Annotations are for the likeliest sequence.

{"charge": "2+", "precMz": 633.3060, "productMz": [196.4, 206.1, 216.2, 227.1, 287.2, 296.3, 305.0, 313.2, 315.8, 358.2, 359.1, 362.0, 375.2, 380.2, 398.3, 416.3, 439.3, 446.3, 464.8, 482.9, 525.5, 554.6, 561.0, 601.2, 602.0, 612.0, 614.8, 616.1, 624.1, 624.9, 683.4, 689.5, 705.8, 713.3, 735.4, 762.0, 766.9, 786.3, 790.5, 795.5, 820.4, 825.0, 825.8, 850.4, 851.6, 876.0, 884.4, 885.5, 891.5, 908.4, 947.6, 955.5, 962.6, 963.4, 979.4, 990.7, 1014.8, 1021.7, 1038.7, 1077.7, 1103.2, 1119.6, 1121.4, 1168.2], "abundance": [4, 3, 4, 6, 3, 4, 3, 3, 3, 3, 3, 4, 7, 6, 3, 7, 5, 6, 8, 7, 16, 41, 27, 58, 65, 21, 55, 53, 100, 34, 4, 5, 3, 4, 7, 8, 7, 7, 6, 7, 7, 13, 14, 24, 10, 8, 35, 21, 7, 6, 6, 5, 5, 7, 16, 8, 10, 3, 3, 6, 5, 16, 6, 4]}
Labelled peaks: 375.2 y3+ +VEK | 446.3 y4+ +A | 850.4 y8+ | 979.4 y9+ +E | 554.6 y10++ +K | 287.2 b3+ +ASK | 416.3 b4+ +E | 820.4 b8+ | 891.5 b9+ +A | 990.7 b10+ +V | 1119.6 b11+ +E | 358.2 y3-NH3+ | 398.3 b4-H2O+ | 624.1 precursor-H2O++ | 851.6 y8+ isotope
Ranking:
- ASKEGM(ox)EAAVEK, probability 0.99
Modified residues: oxidation on M6 | Theoretical neutral mass: 1264.5969 Da | Precursor error: +0.4 ppm | Explained intensity: 30% | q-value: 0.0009 | Source protein: 5'-3' exoribonuclease 2 (XRN2, Q9H0D6) | Position in protein: 121-132

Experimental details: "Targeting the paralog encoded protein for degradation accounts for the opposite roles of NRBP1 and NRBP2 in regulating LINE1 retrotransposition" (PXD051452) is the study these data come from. Derived from Homo sapiens. The protease used was trypsin. MS2 resolution: low (0.5 m/z tolerance).